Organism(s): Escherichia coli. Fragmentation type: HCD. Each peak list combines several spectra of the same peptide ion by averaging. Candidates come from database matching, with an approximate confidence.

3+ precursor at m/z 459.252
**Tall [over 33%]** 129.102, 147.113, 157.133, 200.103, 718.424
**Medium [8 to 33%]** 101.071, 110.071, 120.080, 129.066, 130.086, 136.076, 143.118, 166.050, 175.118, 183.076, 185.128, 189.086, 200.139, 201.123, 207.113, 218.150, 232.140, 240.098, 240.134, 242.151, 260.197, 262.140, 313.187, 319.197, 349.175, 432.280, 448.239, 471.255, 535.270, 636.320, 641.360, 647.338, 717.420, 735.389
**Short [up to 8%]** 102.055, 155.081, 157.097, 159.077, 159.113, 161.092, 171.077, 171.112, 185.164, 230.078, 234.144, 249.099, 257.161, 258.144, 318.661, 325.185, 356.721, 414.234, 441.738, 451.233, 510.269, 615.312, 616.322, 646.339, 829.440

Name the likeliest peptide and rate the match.
VAKGVEGVTSVSDK [99%]

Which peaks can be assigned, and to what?
129.102 -> y(1)-H2O; 147.113 -> y(1); 636.320 -> y(6); 130.086 -> y(1)-NH3; 535.270 -> y(5); 349.175 -> y(3); 143.118 -> a(2); 735.389 -> y(7); 448.239 -> y(4); 641.360 -> b(7); 262.140 -> y(2); 240.134 -> int(GVT-H2O); 414.234 -> int(KGVE); 257.161 -> int(AKG); 102.055 -> Imm-E; 171.112 -> b(2); 318.661 -> y(6)++; 258.144 -> int(GVT); 615.312 -> b(13)++

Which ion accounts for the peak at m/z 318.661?
The peak at m/z 318.661 comes from y(6)++, that is, the last 6 residues (TSVSDK), charge 2+.

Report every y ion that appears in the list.
y1, y2, y3, y4, y5, y6 and y7.

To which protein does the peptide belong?
Osmotically-inducible protein Y (osmY, P0AFH8), residues 105 to 118.

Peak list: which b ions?
b2, b7 and b13.